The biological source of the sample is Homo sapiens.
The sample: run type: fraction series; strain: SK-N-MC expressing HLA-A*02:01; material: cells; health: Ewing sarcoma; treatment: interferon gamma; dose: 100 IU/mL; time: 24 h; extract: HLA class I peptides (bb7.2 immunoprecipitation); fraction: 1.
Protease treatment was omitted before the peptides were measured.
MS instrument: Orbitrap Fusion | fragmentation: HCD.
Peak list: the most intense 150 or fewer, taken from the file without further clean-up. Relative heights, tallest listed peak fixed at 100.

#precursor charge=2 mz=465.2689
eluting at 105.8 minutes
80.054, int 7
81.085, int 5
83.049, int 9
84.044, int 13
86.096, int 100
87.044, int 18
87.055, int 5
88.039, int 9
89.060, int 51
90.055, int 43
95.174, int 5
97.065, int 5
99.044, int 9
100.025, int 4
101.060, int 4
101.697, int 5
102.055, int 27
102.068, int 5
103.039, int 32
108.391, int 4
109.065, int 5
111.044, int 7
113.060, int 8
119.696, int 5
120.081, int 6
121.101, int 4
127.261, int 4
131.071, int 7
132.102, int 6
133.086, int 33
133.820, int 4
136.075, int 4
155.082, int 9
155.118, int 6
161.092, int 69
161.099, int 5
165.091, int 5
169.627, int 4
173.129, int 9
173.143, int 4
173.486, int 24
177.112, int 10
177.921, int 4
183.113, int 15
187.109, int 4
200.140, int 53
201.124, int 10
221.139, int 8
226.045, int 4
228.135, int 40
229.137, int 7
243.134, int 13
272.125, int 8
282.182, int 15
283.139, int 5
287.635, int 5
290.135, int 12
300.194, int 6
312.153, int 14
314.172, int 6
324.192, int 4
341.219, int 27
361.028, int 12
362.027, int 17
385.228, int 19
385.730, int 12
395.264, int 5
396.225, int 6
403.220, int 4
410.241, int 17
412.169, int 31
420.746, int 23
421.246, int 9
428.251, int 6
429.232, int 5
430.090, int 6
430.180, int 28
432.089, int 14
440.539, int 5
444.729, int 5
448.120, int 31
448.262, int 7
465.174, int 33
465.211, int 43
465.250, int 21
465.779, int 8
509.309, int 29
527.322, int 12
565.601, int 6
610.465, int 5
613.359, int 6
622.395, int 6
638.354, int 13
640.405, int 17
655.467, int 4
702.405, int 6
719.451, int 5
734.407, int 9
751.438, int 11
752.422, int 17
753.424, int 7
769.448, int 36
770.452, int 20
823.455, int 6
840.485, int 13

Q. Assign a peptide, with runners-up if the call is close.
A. NLLSVLEAA (0.99)

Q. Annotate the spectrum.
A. immonium E-H2O at 84.044 | immonium L/I at 86.096 | a1 at 87.055 | y1 at 90.055 | immonium E at 102.055 | y2 at 161.092 | int. LS-CO at 173.129 | int. LS-H2O at 183.113 | int. SV at 187.109 | a2 at 200.140 | int. LS at 201.124 | b2 at 228.135 | b2 isotope at 229.137 | int. LE at 243.134 | y3-H2O at 272.125 | int. LSV-H2O at 282.182 | y3 at 290.135 | int. LSV at 300.194 | int. LEA at 314.172 | b3-NH3 at 324.192 | b3 at 341.219 | y4 at 403.220 | b4-H2O at 410.241 | b4 at 428.251 | int. SVLE at 429.232 | b5-H2O at 509.309 | b5 at 527.322 | b6-H2O at 622.395 | b6 at 640.405 | y7 at 702.405 | b7-H2O at 751.438 | b7-NH3 at 752.422 | b7-NH3 isotope at 753.424 | b7 at 769.448 | b7 isotope at 770.452 | b8-NH3 at 823.455 | b8 at 840.485

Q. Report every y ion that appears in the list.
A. y1, y2, y3, y4 and y7.